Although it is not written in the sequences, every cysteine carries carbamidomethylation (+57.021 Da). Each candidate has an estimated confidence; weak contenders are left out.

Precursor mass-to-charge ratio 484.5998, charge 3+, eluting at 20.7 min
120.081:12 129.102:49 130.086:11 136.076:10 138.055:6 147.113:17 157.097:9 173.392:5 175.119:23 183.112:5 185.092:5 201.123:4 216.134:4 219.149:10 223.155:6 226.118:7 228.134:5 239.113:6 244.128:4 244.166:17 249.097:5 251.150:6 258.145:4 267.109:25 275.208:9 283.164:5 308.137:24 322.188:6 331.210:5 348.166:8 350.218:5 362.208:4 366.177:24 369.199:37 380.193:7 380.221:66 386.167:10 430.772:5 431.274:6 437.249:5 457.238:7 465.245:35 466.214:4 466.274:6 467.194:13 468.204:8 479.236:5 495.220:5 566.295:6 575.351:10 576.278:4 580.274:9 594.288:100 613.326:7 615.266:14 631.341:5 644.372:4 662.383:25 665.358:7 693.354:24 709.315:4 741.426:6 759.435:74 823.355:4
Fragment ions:
y1-18 129.102
y1-17 130.086
y1 147.113
int(PS-28) 157.097
int(PS) 185.092
a2 239.113
b2-18 249.097
b2 267.109
y2 275.208
b3-18 348.166
b3 366.177
y7^2+ 380.221
int(PSSN) 386.167
a4 437.249
b4 465.245
a5 566.295
y5 575.351
b5-18 576.278
b5 594.288
int(PSSNVK) 613.326
y6-18 644.372
y6 662.383
a6 665.358
b6 693.354
y7-18 741.426
y7 759.435
Likeliest peptide: HEVVEVPSSNVKK
Estimated probability: 99%
Other contenders: -
Formula: C63H106N18O21
Error: -0.3 ppm
Share of listed intensity explained: 64%
Cleavages seen: 9 of 12
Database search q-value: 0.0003
Observed mass: 1450.778 Da
Order not shown by the fragments: H1-E2, S9-V11

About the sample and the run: Recorded for this sample: organism: human gut microbiota; material: fecal microbes (stool). The protease here was trypsin. MS instrument: Orbitrap Fusion | fragmentation: HCD.